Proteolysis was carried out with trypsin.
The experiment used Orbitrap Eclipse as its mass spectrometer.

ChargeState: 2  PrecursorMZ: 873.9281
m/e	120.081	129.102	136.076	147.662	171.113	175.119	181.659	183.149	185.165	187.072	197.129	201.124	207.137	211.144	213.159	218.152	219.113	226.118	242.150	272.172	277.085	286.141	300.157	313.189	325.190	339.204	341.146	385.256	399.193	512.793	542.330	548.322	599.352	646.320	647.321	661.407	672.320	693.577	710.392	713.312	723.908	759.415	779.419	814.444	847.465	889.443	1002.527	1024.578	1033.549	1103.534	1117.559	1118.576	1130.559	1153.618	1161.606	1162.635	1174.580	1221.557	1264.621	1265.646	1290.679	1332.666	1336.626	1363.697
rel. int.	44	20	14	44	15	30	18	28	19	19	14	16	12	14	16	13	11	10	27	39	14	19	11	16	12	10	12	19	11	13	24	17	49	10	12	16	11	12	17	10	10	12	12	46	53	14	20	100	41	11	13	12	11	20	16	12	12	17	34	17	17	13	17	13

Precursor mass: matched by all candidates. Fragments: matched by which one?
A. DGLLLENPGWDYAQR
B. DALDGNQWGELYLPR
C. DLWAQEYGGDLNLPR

It is B, DALDGNQWGELYLPR. Matched b and y fragment ions: 2 for A, 11 for B and 4 for C.

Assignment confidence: 99%
Matched peaks: 136.08 -> Imm-Y, 175.12 -> y1, 187.07 -> b2, 272.17 -> y2, 286.14 -> int. LDG, 300.16 -> b3, 385.26 -> y3, 548.32 -> y4, 661.41 -> y5, 847.47 -> y7, 1033.55 -> y8, 1161.61 -> y9, 1332.67 -> y11